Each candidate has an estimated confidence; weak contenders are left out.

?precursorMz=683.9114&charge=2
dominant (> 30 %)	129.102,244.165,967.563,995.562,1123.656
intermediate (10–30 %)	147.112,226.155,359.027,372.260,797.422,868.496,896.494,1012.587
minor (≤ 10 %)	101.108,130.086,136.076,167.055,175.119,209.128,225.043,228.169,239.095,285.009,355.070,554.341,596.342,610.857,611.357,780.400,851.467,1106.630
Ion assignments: 101.108 [imm. K]; 129.102 [y1-H2O]; 130.086 [y1-NH3]; 147.112 [y1]; 226.155 [y2-H2O]; 228.169 [VK internal]; 244.165 [y2]; 372.260 [y3]; 554.341 [b5]; 610.857 [b11²⁺]; 780.400 [b7-NH3]; 797.422 [b7]; 868.496 [a8]; 896.494 [b8]; 967.563 [a9]; 995.562 [b9]; 1106.630 [b10-NH3]; 1123.656 [b10]
Likeliest peptide: RVNALENVVKPK
Assignment confidence: 99%
Formula: C60H107N19O17
Calculated monoisotopic mass: 1365.8092 Da
Share of listed intensity explained: 85%
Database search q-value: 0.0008
Species: Arabidopsis thaliana
Neutral mass: 1365.808 Da
Residues whose order the peaks leave open: R1-L5, E6-N7

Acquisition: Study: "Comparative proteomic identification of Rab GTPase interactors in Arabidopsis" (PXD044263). Source species: Arabidopsis thaliana. Sample conditions: strain: Col-0; material: roots; treatment: naphthyl acetic acid; dose: 5 µM; time: 3 days after treatment (17 days growth); medium: 0.3x Murashige and Skoog, 1% sucrose, liquid; extract: anti-GFP co-immunoprecipitation of crosslinked microsomes. Proteolysis was carried out with trypsin. For these measurements the instrument was Q Exactive.